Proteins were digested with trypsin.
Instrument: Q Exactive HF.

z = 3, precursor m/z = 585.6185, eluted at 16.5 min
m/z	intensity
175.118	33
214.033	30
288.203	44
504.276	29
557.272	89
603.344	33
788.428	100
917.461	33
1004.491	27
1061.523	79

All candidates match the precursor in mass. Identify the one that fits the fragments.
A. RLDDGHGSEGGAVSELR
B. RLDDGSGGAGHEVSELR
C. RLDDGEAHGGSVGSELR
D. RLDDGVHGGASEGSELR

RLDDGHGSEGGAVSELR, listed as A.

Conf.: secure
Fragment ions:
- y8, 788.428
- b5, 557.272
- y11, 1061.523
- y2, 288.203
- y1, 175.118
- y5, 603.344
- y9, 917.461
- y4, 504.276
- y10, 1004.491